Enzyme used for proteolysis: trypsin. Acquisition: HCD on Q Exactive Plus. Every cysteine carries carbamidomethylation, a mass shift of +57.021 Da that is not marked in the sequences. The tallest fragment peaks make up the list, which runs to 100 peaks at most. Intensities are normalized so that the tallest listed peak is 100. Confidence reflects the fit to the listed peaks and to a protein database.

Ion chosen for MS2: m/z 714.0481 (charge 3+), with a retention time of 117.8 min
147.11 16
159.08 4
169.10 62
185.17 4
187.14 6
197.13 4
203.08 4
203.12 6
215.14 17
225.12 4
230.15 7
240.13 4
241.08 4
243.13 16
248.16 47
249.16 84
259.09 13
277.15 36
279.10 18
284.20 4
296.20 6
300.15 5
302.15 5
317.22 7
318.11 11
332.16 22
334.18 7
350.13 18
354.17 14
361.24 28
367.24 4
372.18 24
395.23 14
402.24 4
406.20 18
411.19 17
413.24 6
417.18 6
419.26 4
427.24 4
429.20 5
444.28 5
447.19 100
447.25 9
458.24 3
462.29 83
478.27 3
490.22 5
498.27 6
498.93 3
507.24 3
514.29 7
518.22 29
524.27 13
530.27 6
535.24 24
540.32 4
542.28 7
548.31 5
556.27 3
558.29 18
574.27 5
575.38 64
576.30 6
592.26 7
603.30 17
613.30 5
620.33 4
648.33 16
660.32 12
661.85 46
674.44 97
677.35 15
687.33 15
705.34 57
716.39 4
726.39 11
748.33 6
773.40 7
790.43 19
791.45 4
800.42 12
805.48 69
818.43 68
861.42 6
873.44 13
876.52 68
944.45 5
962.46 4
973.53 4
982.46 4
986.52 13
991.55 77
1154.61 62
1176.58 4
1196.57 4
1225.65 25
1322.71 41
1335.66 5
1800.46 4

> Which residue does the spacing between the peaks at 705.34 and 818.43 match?
With a residue mass of 113.08, leucine or isoleucine (L/I) matches the gap of 113.09.

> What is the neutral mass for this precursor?
Subtract 1.00728 from the m/z and multiply the result by 3: 2139.122 Da.

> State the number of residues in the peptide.
Number of residues: 19.

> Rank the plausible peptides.
YIEELGLPAYDAMVLTLTK - firm

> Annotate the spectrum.
447.19 is int(PAYD); 674.44 is y6; 249.16 is a2; 462.29 is y4; 991.55 is y9; 805.48 is y7; 876.52 is y8; 818.43 is b7; 575.38 is y5; 169.10 is int(PA); 1154.61 is y10; 705.34 is b6; 248.16 is y2; 661.85 is y12^2; 1322.71 is y12; 277.15 is b2; 518.22 is int(PAYDA); 361.24 is y3; 1225.65 is y11; 535.24 is b4; 372.18 is int(IEE); 332.16 is int(PAY); 790.43 is a7; 279.10 is int(YD); 350.13 is int(AYD); 406.20 is b3; 215.14 is int(LT); 243.13 is int(IE); 147.11 is y1; 648.33 is b5; 687.33 is b6-H2O; 677.35 is a6; 354.17 is int(IEE-H2O); 259.09 is int(EE); 986.52 is b9; 800.42 is b7-H2O; 318.11 is int(DAM); 230.15 is y2-H2O; 417.18 is int(DAMV); 413.24 is int(ELGL); 187.14 is int(LT-CO); 429.20 is int(EELG); 302.15 is int(AMV); 300.15 is int(ELG); 444.28 is y4-H2O; 1335.66 is b12; 973.53 is y9-H2O; 225.12 is int(IE-H2O); 241.08 is int(EE-H2O); 197.13 is int(LT-H2O); 284.20 is int(LGL); 203.08 is int(AM); 507.24 is a4

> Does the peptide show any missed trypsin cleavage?
No missed sites.

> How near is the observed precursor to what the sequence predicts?
theoretical_mz=714.0464; error=+2.4 ppm.

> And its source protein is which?
Aspartyl/glutamyl-tRNA(Asn/Gln) amidotransferase subunit B (gatB, A0A086DQ38, Bacillus subtilis), residues 304 to 322.

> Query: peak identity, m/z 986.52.
The signal at m/z 986.52 is annotated b9: the first 9 residues (YIEELGLPA), charge 1+.